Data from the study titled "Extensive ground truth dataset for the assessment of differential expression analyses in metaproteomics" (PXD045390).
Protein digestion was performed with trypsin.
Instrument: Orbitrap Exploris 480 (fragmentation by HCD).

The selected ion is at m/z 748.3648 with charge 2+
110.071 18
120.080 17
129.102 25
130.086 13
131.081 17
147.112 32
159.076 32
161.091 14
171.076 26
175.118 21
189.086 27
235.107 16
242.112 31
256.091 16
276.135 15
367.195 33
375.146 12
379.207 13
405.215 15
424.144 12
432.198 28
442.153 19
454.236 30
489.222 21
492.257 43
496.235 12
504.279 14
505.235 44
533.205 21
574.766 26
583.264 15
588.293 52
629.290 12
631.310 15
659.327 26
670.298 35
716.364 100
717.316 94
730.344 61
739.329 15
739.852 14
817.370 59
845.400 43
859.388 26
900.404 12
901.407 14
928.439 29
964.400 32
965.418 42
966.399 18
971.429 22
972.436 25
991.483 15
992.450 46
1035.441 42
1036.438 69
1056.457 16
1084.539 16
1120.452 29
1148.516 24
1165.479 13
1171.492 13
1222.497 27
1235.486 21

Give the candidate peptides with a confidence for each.
FSIGVM[Oxidation]KPDGSGER, 0.99

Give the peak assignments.
y1 at 175.118; y5 at 505.235; y7 at 717.316; y8 at 845.400; y9 at 992.450; y11 at 1148.516; y11++ at 574.766; y12++ at 631.310; b2 at 235.107; b4 at 405.215; b5 at 504.279; b9 at 991.483; y9-CH4SO at 928.439; y11-CH4SO at 1084.539; prec-CH4SO++ at 716.364; prec-NH3++ at 739.852; F immonium at 120.080
Likely interfering peptide: ASNGEAM[Oxidation]FSSEGYK, charge 2, m/z 747.31; its peaks: y1 at 147.112; b2 at 159.076; y3 at 367.195; y4 at 496.235; y6 at 670.298; y7 at 817.370; y8 at 964.400; y9 at 1035.441